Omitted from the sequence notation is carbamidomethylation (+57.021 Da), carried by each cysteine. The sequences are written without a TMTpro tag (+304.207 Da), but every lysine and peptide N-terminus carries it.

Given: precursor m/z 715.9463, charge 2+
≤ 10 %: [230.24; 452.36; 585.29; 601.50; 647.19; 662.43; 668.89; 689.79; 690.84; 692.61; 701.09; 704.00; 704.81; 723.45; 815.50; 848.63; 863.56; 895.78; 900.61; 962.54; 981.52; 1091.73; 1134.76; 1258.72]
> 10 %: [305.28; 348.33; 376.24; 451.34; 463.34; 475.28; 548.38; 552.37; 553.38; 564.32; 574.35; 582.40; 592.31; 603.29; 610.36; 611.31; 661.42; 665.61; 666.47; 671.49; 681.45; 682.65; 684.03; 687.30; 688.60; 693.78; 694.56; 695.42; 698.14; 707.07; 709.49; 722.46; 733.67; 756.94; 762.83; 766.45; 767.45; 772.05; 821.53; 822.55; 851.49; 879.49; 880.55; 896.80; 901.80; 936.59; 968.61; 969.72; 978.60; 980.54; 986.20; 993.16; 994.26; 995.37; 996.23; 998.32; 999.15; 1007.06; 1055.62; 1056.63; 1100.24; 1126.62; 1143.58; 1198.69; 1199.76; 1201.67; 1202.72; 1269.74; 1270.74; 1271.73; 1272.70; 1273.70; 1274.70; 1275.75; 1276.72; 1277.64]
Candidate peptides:
- ASFVGITK (0.99)
Mods: only the fixed ones
Backbone bonds with an ion: 7 of 7
Taxon: Homo sapiens
Termini: one end was not made by the enzyme
Residues whose order the peaks leave open: none
Ions assigned:
| m/z | ion |
|---|---|
| 552.37 | y(2) |
| 610.36 | b(3) |
| 1055.62 | y(7) |
| 879.49 | b(6) |
| 451.34 | y(1) |
| 821.53 | y(5) |
| 707.07 | parent-18^2 |
| 980.54 | b(7) |
| 376.24 | b(1) |
| 665.61 | y(3) |
| 766.45 | b(5) |
| 722.46 | y(4) |
| 968.61 | y(6) |
| 463.34 | b(2) |
| 709.49 | b(4) |
| 1056.63 | y(7)+i |
| 880.55 | b(6)+i |
| 592.31 | b(3)-18 |
| 666.47 | y(3)+i |
| 611.31 | b(3)+i |
| 348.33 | a(1) |
| 822.55 | y(5)+i |
| 851.49 | a(6) |
| 553.38 | y(2)+i |
| 969.72 | y(6)+i |
| 767.45 | b(5)+i |
| 582.40 | a(3) |
| 981.52 | b(7)+i |
| 723.45 | y(4)+i |
| 452.36 | y(1)+i |
| 962.54 | b(7)-18 |

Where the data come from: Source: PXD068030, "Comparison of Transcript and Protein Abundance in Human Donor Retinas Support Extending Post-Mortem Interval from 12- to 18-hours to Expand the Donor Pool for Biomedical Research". The sample derives from Homo sapiens. Recorded for this sample: material: retina (macular punch inferior to fovea); mixed in multiplex: post-mortem interval 12 h and 18 h, 7 donors; fraction: high pH fraction 33% acetonitrile. The sample was digested using trypsin. Instrument and fragmentation method: Orbitrap Eclipse, CID. Expect fragment mass errors of up to 0.5 m/z.